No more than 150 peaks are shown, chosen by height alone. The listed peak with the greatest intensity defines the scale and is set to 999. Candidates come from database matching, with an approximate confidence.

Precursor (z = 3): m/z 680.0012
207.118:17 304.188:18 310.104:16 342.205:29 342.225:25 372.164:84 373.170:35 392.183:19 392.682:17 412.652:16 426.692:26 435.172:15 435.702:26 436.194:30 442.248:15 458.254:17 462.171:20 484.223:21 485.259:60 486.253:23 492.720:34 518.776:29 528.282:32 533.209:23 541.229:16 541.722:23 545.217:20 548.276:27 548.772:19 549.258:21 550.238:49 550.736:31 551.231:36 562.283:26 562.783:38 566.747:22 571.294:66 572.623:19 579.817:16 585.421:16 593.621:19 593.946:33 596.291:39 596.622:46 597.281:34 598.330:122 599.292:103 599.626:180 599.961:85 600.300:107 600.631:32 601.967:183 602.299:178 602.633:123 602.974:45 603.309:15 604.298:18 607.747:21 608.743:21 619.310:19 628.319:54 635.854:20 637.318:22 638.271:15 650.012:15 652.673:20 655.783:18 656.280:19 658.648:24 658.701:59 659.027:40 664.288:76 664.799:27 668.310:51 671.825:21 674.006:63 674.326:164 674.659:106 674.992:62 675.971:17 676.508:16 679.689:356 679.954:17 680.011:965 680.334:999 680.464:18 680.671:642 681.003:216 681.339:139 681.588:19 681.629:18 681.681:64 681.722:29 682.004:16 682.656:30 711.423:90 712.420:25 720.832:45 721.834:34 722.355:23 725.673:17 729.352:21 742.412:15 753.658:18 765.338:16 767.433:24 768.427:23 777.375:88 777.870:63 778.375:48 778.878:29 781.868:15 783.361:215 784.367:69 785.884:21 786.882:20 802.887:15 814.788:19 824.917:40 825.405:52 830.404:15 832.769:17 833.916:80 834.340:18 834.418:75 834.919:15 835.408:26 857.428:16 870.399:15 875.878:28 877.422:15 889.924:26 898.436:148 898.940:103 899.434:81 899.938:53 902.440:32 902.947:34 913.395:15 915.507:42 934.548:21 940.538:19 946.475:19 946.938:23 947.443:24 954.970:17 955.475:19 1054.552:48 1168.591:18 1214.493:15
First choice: SFHLLIIDDNSPDHTADK (near certain, 99%)
PTMs: none
Chemical formula: C89H136N24O31
Precursor mass error: +0.7 ppm
Share of listed intensity explained: 32%
Bonds covered: 12 of 17
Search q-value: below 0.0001
Measured neutral mass: 2036.982 Da
Stretches of unproven order: S1-F2, P12-D13, T15-K18
Ion assignments: y7 (783.361), y16+++ (601.967), y16+++ isotope (602.299), parent-NH3+++ (674.326), y16+++ 2nd isotope (602.633), b5 (598.330), parent-NH3+++ isotope (674.659), b6 (711.423), y14++ (777.375), b3 (372.164), y15++ (833.916), y12++ (664.288), y15++ isotope (834.418), y7 isotope (784.367), y5 (571.294), y14++ isotope (777.870), parent-H2O+++ (674.006), parent-NH3+++ 2nd isotope (674.992), b4 (485.259), b11++ (628.319), y15-NH3++ (825.405), y6-H2O (668.310), y10++ (550.238), y14++ 2nd isotope (778.375), b9 (1054.552), y13++ (720.832), y15-H2O++ (824.917), b3 isotope (373.170), y16++ isotope (902.947), y9++ (492.720), y16++ (902.440), y10++ isotope (550.736), b9-H2O++ (518.776), y14++ 3rd isotope (778.878), y8-H2O++ (426.692), y8++ (435.702), b6 isotope (712.420), y10-NH3++ (541.722), y11++ (607.747), y12-NH3++ isotope (656.280), b11-H2O++ (619.310), y7++ (392.183), y12-NH3++ (655.783), b10 (1168.591), y7++ isotope (392.682), y7-H2O (765.338), y10-H2O++ (541.229), y8 (870.399), b14++ (802.887), y11 (1214.493), y15++ 2nd isotope (834.919)

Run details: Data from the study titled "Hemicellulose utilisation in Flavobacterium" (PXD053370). Sample source (organism): Flavobacterium sp. F52. Sample details: strain: DSM2064 (UW101); material: whole cells; medium: minimal A medium with xyloglucan. Proteolysis: trypsin. These spectra were measured on Orbitrap Fusion.